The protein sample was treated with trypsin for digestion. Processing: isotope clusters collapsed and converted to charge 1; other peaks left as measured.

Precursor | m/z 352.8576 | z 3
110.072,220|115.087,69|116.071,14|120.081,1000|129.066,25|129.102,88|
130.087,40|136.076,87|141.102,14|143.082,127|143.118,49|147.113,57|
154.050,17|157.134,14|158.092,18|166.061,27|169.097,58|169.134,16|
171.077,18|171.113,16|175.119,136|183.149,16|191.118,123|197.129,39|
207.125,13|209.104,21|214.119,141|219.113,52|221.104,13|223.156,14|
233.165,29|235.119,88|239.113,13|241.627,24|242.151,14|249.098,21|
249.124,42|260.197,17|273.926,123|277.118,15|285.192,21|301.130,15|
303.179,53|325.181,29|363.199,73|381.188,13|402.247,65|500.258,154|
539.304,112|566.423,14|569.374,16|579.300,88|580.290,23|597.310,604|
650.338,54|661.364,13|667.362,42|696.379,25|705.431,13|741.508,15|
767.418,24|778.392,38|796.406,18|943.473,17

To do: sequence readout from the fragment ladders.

The precursor appears at m/z 352.8576 with charge 3+; its neutral mass is 1055.551 Da.

y series, C-terminal end first, starting from the mass of water plus a proton (19.018):
y1 175.119: +156.101 = R
y2 303.179: +128.060 = Q
y3 402.247: +99.068 = V
y4 539.304: +137.057 = H
y5 667.362: +128.058 = Q
y6 796.406: +129.044 = E
y7 943.473: +147.067 = F
Subtracting the last y ion from MH+: 113.09 = L/I

The peptide in the match is LFEQHVQR, at 1055.551 Da by calculation. The steps do not tell L from I, so the letters chosen there are not shown by the ladders.

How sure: very strong, 99%
Fragment matches:
110.072 → Imm-H
120.081 → Imm-F
158.092 → y1-17
175.119 → y1
233.165 → a2
249.124 → internal FE-28
277.118 → internal FE
303.179 → y2
402.247 → y3
539.304 → y4
650.338 → y5-17
667.362 → y5
778.392 → y6-18
796.406 → y6
943.473 → y7